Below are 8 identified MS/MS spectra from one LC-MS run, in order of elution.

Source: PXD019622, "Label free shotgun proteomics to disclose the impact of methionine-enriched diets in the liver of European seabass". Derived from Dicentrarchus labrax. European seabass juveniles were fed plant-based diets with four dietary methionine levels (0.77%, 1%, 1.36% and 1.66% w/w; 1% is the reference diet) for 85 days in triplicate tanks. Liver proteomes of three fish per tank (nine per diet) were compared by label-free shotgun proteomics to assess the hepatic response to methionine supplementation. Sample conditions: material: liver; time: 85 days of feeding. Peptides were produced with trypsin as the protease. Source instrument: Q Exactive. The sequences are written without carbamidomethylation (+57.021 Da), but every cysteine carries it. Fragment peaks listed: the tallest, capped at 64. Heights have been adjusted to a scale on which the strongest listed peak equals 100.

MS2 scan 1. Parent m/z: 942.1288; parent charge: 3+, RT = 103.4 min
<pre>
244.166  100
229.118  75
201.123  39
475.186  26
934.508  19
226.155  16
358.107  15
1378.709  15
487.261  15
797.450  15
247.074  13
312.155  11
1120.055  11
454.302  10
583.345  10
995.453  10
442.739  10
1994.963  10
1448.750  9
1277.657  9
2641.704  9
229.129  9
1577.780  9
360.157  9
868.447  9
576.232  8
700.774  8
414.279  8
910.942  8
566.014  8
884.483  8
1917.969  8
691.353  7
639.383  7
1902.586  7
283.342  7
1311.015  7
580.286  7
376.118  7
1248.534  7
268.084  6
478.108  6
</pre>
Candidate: VEMDLTTTLDQEATNEVHGTANPIPK (confidence 0.90)
Fragment matches:
<pre>
244.166  100 (y2)
229.118  75 (b2)
201.123  39 (a2)
475.186  26 (b4)
934.508  19 (y9)
226.155  16 (y2-H2O)
358.107  15 (EMD-H2O internal)
1378.709  15 (?)
487.261  15 (?)
797.450  15 (y8)
247.074  13 (MD internal)
312.155  11 (?)
1120.055  11 (?)
454.302  10 (y4)
583.345  10 (?)
995.453  10 (?)
442.739  10 (?)
1994.963  10 (?)
1448.750  9 (y14)
1277.657  9 (?)
2641.704  9 (?)
229.129  9 (?)
1577.780  9 (y15)
360.157  9 (b3)
868.447  9 (?)
576.232  8 (?)
700.774  8 (?)
414.279  8 (?)
910.942  8 (y17++)
566.014  8 (?)
884.483  8 (?)
1917.969  8 (?)
691.353  7 (?)
639.383  7 (y6)
1902.586  7 (?)
283.342  7 (?)
1311.015  7 (?)
580.286  7 (?)
376.118  7 (EMD internal)
1248.534  7 (?)
268.084  6 (?)
478.108  6 (?)
</pre>

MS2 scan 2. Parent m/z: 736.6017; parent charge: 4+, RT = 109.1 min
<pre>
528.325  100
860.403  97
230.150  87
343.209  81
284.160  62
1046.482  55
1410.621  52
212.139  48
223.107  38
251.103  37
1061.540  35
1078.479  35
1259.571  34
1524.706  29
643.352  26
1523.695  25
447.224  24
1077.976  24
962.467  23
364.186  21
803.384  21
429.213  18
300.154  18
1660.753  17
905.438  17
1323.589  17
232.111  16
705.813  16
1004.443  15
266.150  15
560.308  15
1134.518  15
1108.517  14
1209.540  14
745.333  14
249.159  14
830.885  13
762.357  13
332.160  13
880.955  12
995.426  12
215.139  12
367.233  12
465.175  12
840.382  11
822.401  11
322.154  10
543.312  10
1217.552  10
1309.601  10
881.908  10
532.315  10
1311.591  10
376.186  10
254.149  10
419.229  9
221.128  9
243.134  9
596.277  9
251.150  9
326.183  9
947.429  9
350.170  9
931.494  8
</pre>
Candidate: TKPVSYLFDMTHLSNYWGCDGKPAR (confidence 0.99)
Fragment matches:
<pre>
528.325  100 (y5)
860.403  97 (y8)
230.150  87 (b2)
343.209  81 (y3)
284.160  62 (PVS internal)
1046.482  55 (y9)
1410.621  52 (y12)
212.139  48 (b2-H2O)
223.107  38 (SY-CO internal)
251.103  37 (SY internal)
1061.540  35 (?)
1078.479  35 (y18++ isotope)
1259.571  34 (y21++)
1524.706  29 (y13 isotope)
643.352  26 (y6)
1523.695  25 (y13)
447.224  24 (PVSY internal)
1077.976  24 (y18++)
962.467  23 (?)
364.186  21 (SYL internal)
803.384  21 (y7)
429.213  18 (?)
300.154  18 (?)
1660.753  17 (y14)
905.438  17 (?)
1323.589  17 (y11)
232.111  16 (?)
705.813  16 (y12++)
1004.443  15 (y17++)
266.150  15 (PVS-H2O internal)
560.308  15 (PVSYL internal)
1134.518  15 (y19++)
1108.517  14 (?)
1209.540  14 (y10)
745.333  14 (?)
249.159  14 (?)
830.885  13 (y14++)
762.357  13 (y13++)
332.160  13 (VSY-H2O internal)
880.955  12 (?)
995.426  12 (?)
215.139  12 (?)
367.233  12 (?)
465.175  12 (?)
840.382  11 (?)
822.401  11 (?)
322.154  10 (?)
543.312  10 (?)
1217.552  10 (?)
1309.601  10 (?)
881.908  10 (?)
532.315  10 (?)
1311.591  10 (?)
376.186  10 (LFD internal)
254.149  10 (?)
419.229  9 (?)
221.128  9 (?)
243.134  9 (?)
596.277  9 (y10-H2O++)
251.150  9 (HL internal)
326.183  9 (y3-NH3)
947.429  9 (?)
350.170  9 (VSY internal)
931.494  8 (?)
</pre>

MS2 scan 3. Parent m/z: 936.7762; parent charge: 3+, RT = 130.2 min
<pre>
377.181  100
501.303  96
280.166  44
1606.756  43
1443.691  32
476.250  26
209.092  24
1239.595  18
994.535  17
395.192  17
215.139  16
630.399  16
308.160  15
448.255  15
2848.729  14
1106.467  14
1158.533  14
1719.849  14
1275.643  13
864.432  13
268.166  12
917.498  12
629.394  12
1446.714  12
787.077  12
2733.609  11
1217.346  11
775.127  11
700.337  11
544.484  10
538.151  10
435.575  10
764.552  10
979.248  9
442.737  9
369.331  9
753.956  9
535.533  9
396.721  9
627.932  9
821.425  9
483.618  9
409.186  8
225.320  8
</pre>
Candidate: (-17.03)-QPVSVGGSGSSYIYGFMDSNYKPGLSK (confidence 0.90)
Fragment matches:
<pre>
377.181  100 (b4-H2O)
501.303  96 (y5)
280.166  44 (a3)
1606.756  43 (y14)
1443.691  32 (y13)
476.250  26 (b5-H2O)
209.092  24 (b2)
1239.595  18 (y11)
994.535  17 (?)
395.192  17 (b4)
215.139  16 (?)
630.399  16 (?)
308.160  15 (b3)
448.255  15 (?)
2848.729  14 (?)
1106.467  14 (?)
1158.533  14 (?)
1719.849  14 (y15)
1275.643  13 (?)
864.432  13 (?)
268.166  12 (PGL internal)
917.498  12 (?)
629.394  12 (y6)
1446.714  12 (?)
787.077  12 (?)
2733.609  11 (?)
1217.346  11 (?)
775.127  11 (?)
700.337  11 (?)
544.484  10 (?)
538.151  10 (?)
435.575  10 (?)
764.552  10 (?)
979.248  9 (?)
442.737  9 (?)
369.331  9 (?)
753.956  9 (?)
535.533  9 (?)
396.721  9 (?)
627.932  9 (?)
821.425  9 (?)
483.618  9 (?)
409.186  8 (?)
225.320  8 (?)
</pre>

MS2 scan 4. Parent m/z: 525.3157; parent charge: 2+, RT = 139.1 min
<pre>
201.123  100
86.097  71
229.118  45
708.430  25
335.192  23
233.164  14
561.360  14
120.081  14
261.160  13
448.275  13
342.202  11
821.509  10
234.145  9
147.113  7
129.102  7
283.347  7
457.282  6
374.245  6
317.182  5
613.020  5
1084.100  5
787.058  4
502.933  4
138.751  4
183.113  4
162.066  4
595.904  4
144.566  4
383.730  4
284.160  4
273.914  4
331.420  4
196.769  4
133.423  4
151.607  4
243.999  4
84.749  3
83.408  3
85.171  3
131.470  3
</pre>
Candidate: DLLFILTSK (confidence 0.99)
Fragment matches:
<pre>
201.123  100 (a2)
86.097  71 (immonium L/I)
229.118  45 (b2)
708.430  25 (y6)
335.192  23 (y3)
233.164  14 (LF-CO internal)
561.360  14 (y5)
120.081  14 (immonium F)
261.160  13 (LF internal)
448.275  13 (y4)
342.202  11 (b3)
821.509  10 (y7)
234.145  9 (y2)
147.113  7 (y1)
129.102  7 (y1-H2O)
283.347  7 (?)
457.282  6 (?)
374.245  6 (LLF internal)
317.182  5 (y3-H2O)
613.020  5 (?)
1084.100  5 (?)
787.058  4 (?)
502.933  4 (?)
138.751  4 (?)
183.113  4 (?)
162.066  4 (?)
595.904  4 (?)
144.566  4 (?)
383.730  4 (?)
284.160  4 (?)
273.914  4 (?)
331.420  4 (?)
196.769  4 (?)
133.423  4 (?)
151.607  4 (?)
243.999  4 (?)
84.749  3 (?)
83.408  3 (?)
85.171  3 (?)
131.470  3 (?)
</pre>

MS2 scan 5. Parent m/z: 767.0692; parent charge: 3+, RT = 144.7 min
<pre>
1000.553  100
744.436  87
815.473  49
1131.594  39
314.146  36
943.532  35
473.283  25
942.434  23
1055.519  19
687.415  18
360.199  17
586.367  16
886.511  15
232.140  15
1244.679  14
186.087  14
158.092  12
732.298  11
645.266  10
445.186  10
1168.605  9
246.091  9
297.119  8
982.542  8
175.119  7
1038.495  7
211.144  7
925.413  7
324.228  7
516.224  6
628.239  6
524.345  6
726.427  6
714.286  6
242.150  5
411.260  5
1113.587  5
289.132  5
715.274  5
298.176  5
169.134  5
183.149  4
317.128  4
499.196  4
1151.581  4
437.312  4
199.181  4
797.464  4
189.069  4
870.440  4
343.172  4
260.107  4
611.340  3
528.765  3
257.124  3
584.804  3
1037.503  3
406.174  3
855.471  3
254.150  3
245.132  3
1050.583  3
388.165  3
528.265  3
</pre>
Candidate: NAQMAESPLLLMGGAAGTLLQGR (confidence 0.99)
Fragment matches:
<pre>
1000.553  100 (y11)
744.436  87 (y7)
815.473  49 (y8)
1131.594  39 (y12)
314.146  36 (b3)
943.532  35 (y10)
473.283  25 (y4)
942.434  23 (b9)
1055.519  19 (b10)
687.415  18 (y6)
360.199  17 (y3)
586.367  16 (y5)
886.511  15 (y9)
232.140  15 (y2)
1244.679  14 (y13)
186.087  14 (b2)
158.092  12 (a2)
732.298  11 (b7)
645.266  10 (b6)
445.186  10 (b4)
1168.605  9 (b11)
246.091  9 (MGG internal)
297.119  8 (b3-NH3)
982.542  8 (y11-H2O)
175.119  7 (y1)
1038.495  7 (b10-NH3)
211.144  7 (PL internal)
925.413  7 (b9-NH3)
324.228  7 (PLL internal)
516.224  6 (b5)
628.239  6 (b6-NH3)
524.345  6 (?)
726.427  6 (y7-H2O)
714.286  6 (b7-H2O)
242.150  5 (LQ internal)
411.260  5 (SPLL internal)
1113.587  5 (y12-H2O)
289.132  5 (?)
715.274  5 (b7-NH3)
298.176  5 (SPL internal)
169.134  5 (?)
183.149  4 (PL-CO internal)
317.128  4 (MGGA internal)
499.196  4 (b5-NH3)
1151.581  4 (b11-NH3)
437.312  4 (PLLL internal)
199.181  4 (?)
797.464  4 (y8-H2O)
189.069  4 (MG internal)
870.440  4 (?)
343.172  4 (y3-NH3)
260.107  4 (QM internal)
611.340  3 (?)
528.765  3 (?)
257.124  3 (GGAA internal)
584.804  3 (?)
1037.503  3 (b10-H2O)
406.174  3 (?)
855.471  3 (?)
254.150  3 (?)
245.132  3 (LM internal)
1050.583  3 (?)
388.165  3 (?)
528.265  3 (?)
</pre>

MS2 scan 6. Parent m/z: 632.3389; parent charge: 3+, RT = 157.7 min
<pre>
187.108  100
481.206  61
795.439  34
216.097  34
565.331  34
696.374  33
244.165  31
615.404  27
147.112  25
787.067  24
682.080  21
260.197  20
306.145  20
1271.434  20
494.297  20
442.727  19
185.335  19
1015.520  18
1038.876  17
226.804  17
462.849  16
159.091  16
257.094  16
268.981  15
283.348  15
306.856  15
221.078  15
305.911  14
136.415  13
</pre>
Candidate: DVNTAIMELLVMAYALK (confidence 0.90)
Fragment matches:
<pre>
187.108  100 (a2)
481.206  61 (?)
795.439  34 (y7)
216.097  34 (?)
565.331  34 (y5)
696.374  33 (y6)
244.165  31 (?)
615.404  27 (?)
147.112  25 (y1)
787.067  24 (?)
682.080  21 (?)
260.197  20 (y2)
306.145  20 (AYA internal)
1271.434  20 (?)
494.297  20 (y4)
442.727  19 (?)
185.335  19 (?)
1015.520  18 (?)
1038.876  17 (?)
226.804  17 (?)
462.849  16 (?)
159.091  16 (?)
257.094  16 (?)
268.981  15 (?)
283.348  15 (?)
306.856  15 (?)
221.078  15 (?)
305.911  14 (?)
136.415  13 (?)
</pre>

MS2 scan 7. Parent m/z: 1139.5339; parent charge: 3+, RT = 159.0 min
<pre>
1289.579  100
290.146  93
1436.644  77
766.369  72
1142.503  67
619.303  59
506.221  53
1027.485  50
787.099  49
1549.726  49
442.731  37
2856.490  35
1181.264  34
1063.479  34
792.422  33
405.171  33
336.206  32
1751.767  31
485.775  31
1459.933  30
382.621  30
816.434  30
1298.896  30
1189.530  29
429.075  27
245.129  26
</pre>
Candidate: MTPFSALGLELWSMTSDIFFDNFFITDDR (confidence 0.90)
Fragment matches:
<pre>
1289.579  100 (y10)
290.146  93 (y2)
1436.644  77 (y11)
766.369  72 (y6)
1142.503  67 (y9)
619.303  59 (y5)
506.221  53 (y4)
1027.485  50 (y8)
787.099  49 (?)
1549.726  49 (y12)
442.731  37 (?)
2856.490  35 (?)
1181.264  34 (?)
1063.479  34 (?)
792.422  33 (?)
405.171  33 (y3)
336.206  32 (?)
1751.767  31 (y14)
485.775  31 (?)
1459.933  30 (?)
382.621  30 (?)
816.434  30 (?)
1298.896  30 (?)
1189.530  29 (?)
429.075  27 (?)
245.129  26 (PF internal)
</pre>

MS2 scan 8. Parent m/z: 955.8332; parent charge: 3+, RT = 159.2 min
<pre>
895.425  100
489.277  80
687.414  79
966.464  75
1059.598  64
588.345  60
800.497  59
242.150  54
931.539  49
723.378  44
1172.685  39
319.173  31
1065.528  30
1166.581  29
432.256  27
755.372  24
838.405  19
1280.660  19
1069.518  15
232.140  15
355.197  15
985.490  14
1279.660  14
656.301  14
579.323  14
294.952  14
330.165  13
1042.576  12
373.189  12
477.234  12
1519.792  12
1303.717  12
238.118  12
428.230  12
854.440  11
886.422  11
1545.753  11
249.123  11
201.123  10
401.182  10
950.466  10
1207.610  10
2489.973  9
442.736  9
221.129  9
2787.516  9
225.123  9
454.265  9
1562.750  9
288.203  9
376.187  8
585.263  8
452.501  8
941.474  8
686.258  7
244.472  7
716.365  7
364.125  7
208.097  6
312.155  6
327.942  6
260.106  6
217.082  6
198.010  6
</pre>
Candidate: LQWTGNWVTFLDTMLQMIVVGLSGR (confidence 0.99)
Fragment matches:
<pre>
895.425  100 (?)
489.277  80 (y5)
687.414  79 (y7)
966.464  75 (?)
1059.598  64 (y10)
588.345  60 (y6)
800.497  59 (y8)
242.150  54 (b2)
931.539  49 (y9)
723.378  44 (?)
1172.685  39 (y11)
319.173  31 (y3)
1065.528  30 (?)
1166.581  29 (?)
432.256  27 (y4)
755.372  24 (?)
838.405  19 (?)
1280.660  19 (?)
1069.518  15 (b9-NH3)
232.140  15 (y2)
355.197  15 (?)
985.490  14 (b8)
1279.660  14 (?)
656.301  14 (?)
579.323  14 (?)
294.952  14 (?)
330.165  13 (LDT internal)
1042.576  12 (y10-NH3)
373.189  12 (MLQ internal)
477.234  12 (TFLD internal)
1519.792  12 (y14)
1303.717  12 (y12)
238.118  12 (?)
428.230  12 (b3)
854.440  11 (?)
886.422  11 (b7)
1545.753  11 (?)
249.123  11 (TF internal)
201.123  10 (VT internal)
401.182  10 (?)
950.466  10 (?)
1207.610  10 (?)
2489.973  9 (?)
442.736  9 (?)
221.129  9 (TF-CO internal)
2787.516  9 (?)
225.123  9 (b2-NH3)
454.265  9 (?)
1562.750  9 (b13)
288.203  9 (?)
376.187  8 (FLD internal)
585.263  8 (?)
452.501  8 (?)
941.474  8 (?)
686.258  7 (?)
244.472  7 (?)
716.365  7 (?)
364.125  7 (?)
208.097  6 (?)
312.155  6 (LDT-H2O internal)
327.942  6 (?)
260.106  6 (QM internal)
217.082  6 (DT internal)
198.010  6 (?)
</pre>